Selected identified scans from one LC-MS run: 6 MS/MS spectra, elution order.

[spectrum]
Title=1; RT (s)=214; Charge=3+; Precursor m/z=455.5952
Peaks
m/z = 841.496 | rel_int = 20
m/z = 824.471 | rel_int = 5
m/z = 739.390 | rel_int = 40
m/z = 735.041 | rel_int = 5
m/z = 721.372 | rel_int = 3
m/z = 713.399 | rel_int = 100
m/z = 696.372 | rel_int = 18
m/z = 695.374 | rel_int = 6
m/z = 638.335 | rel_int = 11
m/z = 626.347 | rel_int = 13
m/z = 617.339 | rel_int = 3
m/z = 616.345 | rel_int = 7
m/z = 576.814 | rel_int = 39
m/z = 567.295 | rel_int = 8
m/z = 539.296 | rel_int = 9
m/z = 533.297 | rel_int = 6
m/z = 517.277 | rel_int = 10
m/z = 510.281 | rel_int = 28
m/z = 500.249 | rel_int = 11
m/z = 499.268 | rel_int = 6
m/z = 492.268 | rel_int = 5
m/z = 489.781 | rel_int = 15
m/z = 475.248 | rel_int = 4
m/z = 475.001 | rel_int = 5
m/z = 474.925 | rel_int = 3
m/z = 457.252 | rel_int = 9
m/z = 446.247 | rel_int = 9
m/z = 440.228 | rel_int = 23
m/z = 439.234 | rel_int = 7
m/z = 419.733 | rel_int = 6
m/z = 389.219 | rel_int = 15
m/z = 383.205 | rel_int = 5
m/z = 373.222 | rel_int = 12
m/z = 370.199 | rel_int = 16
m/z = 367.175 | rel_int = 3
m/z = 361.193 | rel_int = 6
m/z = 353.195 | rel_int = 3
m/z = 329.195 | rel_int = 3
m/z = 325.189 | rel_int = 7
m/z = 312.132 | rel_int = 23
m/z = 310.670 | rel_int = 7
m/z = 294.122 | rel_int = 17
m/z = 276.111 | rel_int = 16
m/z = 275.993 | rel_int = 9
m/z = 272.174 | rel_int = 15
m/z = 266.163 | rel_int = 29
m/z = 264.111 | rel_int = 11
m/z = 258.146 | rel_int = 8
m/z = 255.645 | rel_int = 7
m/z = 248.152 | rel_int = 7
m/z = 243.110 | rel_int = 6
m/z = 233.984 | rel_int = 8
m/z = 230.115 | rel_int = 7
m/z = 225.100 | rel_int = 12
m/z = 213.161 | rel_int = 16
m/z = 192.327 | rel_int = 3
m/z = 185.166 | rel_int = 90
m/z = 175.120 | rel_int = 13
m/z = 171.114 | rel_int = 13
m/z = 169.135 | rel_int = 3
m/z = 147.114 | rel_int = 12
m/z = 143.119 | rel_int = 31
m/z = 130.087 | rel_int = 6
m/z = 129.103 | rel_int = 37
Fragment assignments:
ion	m/z
y6	713.399
a2	185.166
y10²⁺	576.814
y1-H2O	129.103
int. HK	266.163
int. SSHK	440.228
int. SSH	312.132
y7	841.496
y6-NH3	696.372
int. SSH-H2O	294.122
b2	213.161
y3	389.219
y8²⁺	489.781
y11²⁺	626.347
int. SH	225.100
y1	147.114
y4-NH3	500.249
y4	517.277
y2-NH3	258.146
int. PVQNQ	567.295
int. PVQN	439.234
y5	616.345
int. PVQ	325.189
y1-NH3	130.087
int. QN	243.110
y9²⁺	533.297
y4-H2O	499.268
y7-NH3	824.471
y11-H2O²⁺	617.339
int. SHK	353.195
Peptide call: LVSSHKPVQNQK
Match confidence: near certain, 99%
Modifications: none
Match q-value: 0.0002
Organism: Homo sapiens

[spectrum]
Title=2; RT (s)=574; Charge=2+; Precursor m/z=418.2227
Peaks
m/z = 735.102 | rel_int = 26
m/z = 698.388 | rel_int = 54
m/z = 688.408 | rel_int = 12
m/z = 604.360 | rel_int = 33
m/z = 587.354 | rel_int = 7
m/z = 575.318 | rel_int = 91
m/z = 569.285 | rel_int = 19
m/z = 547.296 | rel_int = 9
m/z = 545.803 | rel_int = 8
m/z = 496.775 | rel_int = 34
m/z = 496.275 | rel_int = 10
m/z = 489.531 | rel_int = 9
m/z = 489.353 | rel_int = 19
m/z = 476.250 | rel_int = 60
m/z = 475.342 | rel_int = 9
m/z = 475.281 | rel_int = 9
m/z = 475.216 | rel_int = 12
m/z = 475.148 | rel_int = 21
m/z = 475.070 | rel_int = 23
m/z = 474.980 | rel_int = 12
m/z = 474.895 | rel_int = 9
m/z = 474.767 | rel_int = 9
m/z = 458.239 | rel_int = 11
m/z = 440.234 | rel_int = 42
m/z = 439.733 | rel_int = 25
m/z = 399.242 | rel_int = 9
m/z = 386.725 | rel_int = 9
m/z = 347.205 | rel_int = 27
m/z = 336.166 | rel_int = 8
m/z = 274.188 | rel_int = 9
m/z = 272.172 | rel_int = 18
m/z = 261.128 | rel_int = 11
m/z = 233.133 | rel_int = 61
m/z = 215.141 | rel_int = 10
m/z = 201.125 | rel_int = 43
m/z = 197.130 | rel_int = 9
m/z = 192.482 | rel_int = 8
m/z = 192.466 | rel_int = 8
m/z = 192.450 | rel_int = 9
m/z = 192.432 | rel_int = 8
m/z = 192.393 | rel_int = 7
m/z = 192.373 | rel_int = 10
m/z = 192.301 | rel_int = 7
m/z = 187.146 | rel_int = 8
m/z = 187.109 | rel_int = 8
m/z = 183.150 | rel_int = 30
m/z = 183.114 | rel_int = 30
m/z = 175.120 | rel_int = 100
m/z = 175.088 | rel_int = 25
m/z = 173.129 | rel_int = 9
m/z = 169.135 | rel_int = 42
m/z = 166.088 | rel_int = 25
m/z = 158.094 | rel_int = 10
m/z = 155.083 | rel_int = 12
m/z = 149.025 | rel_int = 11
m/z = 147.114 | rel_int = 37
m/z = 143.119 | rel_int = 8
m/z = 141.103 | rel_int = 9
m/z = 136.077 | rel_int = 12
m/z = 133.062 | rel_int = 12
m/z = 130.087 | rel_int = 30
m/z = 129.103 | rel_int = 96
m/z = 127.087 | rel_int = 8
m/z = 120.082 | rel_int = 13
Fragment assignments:
ion	m/z
y1	175.120
y5	575.318
a2	233.133
y4	476.250
y3	347.205
y6	688.408
y4-H2O	458.239
b2	261.128
y1-NH3	158.094
b2-CH4SO	197.130
Peptide call: M[Oxidation]LVEATR
Match confidence: near certain, 99%
Modifications: oxidation on M1
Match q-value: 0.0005
Organism: Homo sapiens

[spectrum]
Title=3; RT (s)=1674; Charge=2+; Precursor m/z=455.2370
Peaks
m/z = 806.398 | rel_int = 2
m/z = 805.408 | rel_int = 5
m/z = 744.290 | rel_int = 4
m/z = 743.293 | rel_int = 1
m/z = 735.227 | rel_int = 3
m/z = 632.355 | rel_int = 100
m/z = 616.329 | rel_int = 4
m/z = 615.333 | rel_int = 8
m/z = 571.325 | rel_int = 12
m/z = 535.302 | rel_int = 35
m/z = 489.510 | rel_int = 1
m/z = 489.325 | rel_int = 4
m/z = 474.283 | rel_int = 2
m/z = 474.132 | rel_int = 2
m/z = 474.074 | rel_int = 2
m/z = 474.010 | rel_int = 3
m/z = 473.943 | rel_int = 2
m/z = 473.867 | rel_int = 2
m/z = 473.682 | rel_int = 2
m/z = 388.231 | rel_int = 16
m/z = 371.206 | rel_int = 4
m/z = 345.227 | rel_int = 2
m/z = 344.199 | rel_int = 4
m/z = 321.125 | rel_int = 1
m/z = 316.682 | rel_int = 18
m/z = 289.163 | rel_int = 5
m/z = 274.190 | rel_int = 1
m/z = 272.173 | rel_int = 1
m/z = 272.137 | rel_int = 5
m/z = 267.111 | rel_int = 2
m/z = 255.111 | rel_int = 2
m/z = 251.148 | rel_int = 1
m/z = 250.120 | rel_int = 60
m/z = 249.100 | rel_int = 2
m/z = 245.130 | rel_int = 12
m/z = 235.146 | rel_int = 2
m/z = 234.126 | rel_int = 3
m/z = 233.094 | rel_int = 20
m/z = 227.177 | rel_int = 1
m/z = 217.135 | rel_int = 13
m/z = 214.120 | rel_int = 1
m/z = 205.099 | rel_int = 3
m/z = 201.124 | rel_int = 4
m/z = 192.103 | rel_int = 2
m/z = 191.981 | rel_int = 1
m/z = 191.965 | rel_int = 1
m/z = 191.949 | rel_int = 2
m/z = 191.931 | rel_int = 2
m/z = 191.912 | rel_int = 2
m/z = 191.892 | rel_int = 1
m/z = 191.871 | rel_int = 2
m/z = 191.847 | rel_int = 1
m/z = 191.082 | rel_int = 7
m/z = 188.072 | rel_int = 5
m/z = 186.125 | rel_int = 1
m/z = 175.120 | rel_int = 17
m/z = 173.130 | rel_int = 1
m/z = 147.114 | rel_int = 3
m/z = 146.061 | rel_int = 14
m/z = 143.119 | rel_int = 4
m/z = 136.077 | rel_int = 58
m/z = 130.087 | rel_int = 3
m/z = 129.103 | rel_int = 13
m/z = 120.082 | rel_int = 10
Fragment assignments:
ion	m/z
y5	632.355
a2	250.120
Imm-Y	136.077
y4	535.302
y5²⁺	316.682
y1	175.120
y3	388.231
int. PF-CO	217.135
int. PF	245.130
Imm-F	120.082
y5-NH3	615.333
y2-NH3	272.137
y2	289.163
int. PFV	344.199
y3-NH3	371.206
int. VN	214.120
int. VN-CO	186.125
Peptide call: NYPFVNR
Match confidence: near certain, 99%
Modifications: none
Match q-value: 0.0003
Organism: Homo sapiens

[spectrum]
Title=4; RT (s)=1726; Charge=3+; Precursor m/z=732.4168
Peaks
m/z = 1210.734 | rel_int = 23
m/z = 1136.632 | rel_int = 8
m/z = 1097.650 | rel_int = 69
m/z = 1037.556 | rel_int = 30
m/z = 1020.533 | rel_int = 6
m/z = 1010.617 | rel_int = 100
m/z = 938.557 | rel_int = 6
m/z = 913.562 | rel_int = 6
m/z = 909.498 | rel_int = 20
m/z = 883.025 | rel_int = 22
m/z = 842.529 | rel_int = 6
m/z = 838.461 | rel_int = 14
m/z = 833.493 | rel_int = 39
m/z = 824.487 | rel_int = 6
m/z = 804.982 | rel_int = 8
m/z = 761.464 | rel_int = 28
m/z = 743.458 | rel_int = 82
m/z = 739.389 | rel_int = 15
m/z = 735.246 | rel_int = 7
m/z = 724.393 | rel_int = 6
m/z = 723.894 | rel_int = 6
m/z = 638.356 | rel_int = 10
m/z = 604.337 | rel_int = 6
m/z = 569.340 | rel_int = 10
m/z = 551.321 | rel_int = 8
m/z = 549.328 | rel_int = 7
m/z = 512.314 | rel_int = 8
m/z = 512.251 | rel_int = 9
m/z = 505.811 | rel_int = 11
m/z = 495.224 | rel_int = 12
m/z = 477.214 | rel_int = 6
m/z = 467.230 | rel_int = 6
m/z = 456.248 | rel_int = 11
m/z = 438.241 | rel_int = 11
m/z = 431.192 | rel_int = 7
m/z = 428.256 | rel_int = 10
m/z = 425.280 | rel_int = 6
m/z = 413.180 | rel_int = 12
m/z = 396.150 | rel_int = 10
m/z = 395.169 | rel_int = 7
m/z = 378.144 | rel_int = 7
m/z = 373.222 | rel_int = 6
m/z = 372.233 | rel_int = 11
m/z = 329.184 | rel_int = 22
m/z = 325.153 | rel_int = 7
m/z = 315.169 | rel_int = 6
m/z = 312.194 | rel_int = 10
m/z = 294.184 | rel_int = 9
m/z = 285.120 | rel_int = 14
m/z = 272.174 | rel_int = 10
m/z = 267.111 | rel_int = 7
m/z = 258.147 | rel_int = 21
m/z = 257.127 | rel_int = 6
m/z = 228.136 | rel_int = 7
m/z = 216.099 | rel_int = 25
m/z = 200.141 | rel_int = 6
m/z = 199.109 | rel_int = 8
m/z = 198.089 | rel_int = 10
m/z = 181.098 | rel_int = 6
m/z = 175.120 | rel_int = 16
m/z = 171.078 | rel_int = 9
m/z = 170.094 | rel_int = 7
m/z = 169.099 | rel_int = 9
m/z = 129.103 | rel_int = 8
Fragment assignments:
ion	m/z
y9	1010.617
y6	743.458
y10	1097.650
y16²⁺	833.493
y14²⁺	761.464
b3	216.099
y11	1210.734
y17²⁺	883.025
y1	175.120
b4-H2O	285.120
b5-H2O	413.180
y6²⁺	372.233
y9²⁺	505.811
b3-H2O	198.089
int. PTL	312.194
int. PSKQK	569.340
b6-H2O	512.251
int. PTL-H2O	294.184
int. PA	169.099
y15²⁺	804.982
int. PT	199.109
int. PTLLS	512.314
int. QV	228.136
b5	431.192
y10²⁺	549.328
y7	842.529
y8	913.562
int. SQV	315.169
int. PTLL	425.280
int. PT-H2O	181.098
int. QV-CO	200.141
y16-H2O²⁺	824.487
Peptide call: GGTSQVGSPTLLSPAVPSKQKR
Match confidence: near certain, 99%
Modifications: none
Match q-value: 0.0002
Organism: Homo sapiens
Apparently also in the isolation window: SGLAVQAVTQHTPR, 2+, precursor 732.91. Ions: b3 258.147, y2 272.174, b4 329.184, y3 373.222, b5 428.256, y6 739.389, y7 838.461, y8 909.498, y9 1037.556, y10 1136.632

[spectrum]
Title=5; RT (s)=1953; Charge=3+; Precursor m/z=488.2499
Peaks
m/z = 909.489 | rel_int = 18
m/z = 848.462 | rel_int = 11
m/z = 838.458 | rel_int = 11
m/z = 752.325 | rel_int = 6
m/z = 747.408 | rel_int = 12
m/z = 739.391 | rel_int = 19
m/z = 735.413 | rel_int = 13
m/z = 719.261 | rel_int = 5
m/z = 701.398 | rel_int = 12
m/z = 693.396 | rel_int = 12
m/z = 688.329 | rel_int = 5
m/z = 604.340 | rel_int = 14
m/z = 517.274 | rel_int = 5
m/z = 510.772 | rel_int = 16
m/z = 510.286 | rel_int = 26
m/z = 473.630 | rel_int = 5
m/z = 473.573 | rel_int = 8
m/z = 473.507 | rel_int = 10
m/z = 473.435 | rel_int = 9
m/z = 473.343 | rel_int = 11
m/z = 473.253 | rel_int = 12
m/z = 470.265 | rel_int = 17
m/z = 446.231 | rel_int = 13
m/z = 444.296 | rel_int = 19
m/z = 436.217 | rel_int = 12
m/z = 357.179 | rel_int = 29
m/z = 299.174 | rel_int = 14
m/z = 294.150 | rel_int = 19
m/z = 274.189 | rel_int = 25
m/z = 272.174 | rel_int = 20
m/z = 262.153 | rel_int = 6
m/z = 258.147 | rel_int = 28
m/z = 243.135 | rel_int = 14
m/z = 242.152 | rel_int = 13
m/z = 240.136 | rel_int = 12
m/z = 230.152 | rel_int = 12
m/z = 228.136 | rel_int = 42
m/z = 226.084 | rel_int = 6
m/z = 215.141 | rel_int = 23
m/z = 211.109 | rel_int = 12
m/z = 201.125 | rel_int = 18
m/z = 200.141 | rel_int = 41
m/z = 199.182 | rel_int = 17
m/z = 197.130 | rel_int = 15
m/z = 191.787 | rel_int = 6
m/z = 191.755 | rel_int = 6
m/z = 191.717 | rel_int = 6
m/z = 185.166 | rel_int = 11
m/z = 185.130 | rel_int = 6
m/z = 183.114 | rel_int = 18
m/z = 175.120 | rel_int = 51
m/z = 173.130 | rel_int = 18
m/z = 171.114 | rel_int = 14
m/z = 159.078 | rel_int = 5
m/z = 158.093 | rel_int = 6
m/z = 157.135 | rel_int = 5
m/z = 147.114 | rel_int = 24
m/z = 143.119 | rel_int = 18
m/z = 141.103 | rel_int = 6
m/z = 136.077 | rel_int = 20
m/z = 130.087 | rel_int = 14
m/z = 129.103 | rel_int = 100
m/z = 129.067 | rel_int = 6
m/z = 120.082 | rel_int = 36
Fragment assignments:
ion	m/z
y1-H2O	129.103
b2	228.136
a2	200.141
b3	357.179
y1	147.114
y2	294.150
b4	470.265
y1-NH3	130.087
b6-H2O	693.396
b2-NH3	211.109
y2-CH4SO	230.152
y6	752.325
y6-CH4SO	688.329
Peptide call: NLEILQNQTDM[Oxidation]K
Match confidence: near certain, 99%
Modifications: oxidation on M11
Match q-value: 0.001
Organism: Homo sapiens
Apparently also in the isolation window: SGLAVQAVTQHTPR, 3+, precursor 488.94. Ions: y1 175.120, b3 258.147, y2 272.174, y4 510.286, y6 739.391, y7 838.458

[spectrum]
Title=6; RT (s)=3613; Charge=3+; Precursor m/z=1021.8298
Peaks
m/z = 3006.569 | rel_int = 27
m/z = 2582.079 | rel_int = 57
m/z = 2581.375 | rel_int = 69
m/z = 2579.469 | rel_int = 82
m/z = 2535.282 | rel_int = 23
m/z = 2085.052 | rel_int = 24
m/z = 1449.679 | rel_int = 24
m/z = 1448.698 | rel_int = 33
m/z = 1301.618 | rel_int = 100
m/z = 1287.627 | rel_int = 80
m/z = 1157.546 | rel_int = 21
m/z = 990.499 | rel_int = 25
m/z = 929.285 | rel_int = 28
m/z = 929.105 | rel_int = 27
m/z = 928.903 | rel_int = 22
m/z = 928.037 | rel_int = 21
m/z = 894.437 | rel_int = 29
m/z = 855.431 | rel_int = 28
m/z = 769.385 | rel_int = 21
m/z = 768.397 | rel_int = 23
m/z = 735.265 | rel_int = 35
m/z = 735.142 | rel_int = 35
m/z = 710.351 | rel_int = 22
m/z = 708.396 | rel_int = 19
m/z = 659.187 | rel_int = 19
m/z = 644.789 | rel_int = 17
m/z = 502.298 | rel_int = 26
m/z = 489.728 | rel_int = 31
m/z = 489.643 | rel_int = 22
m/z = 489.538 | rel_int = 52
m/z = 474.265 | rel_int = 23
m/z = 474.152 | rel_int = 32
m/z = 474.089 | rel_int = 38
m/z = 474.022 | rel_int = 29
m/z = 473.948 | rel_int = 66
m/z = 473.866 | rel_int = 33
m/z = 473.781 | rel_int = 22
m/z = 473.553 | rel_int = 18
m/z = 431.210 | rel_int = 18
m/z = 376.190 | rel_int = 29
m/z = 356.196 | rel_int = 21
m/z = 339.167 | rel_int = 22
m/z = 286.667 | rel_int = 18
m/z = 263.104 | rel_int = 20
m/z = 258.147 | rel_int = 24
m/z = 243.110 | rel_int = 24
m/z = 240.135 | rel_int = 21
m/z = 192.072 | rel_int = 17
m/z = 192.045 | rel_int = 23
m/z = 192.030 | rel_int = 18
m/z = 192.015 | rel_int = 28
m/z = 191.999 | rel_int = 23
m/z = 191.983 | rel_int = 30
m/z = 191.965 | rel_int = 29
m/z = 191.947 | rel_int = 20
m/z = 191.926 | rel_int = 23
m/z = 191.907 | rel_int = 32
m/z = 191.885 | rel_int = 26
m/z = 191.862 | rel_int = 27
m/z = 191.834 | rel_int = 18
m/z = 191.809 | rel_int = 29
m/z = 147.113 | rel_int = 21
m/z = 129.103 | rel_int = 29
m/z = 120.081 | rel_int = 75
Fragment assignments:
ion	m/z
y12	1301.618
b11	1287.627
Imm-F	120.081
y13	1448.698
y6-NH3²⁺	376.190
y1-H2O	129.103
b8-H2O	894.437
y7	855.431
y4	502.298
y2-NH3	258.147
y6	768.397
b3	339.167
b6	710.351
y1	147.113
y10	1157.546
int. INQ	356.196
Peptide call: [Gln->pyro-Glu]-QINQKDTTLFDLSQFGSSNTSHENLQK
Match confidence: very likely, 90%
Modifications: cyclisation to pyroglutamate on the N-terminus
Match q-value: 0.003
Organism: Homo sapiens

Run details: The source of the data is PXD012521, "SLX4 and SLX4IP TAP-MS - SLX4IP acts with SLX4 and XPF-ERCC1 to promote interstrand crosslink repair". Sample origin: Homo sapiens. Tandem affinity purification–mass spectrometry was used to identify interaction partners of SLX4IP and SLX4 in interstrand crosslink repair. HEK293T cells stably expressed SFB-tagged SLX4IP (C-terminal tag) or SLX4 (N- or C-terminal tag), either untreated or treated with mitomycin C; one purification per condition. Recorded for this sample: strain: HEK293T; material: cells; treatment: untreated; extract: tandem affinity purification (streptavidin and S-protein beads). Digestion: trypsin. The spectra come from Q Exactive, and fragmentation was by HCD.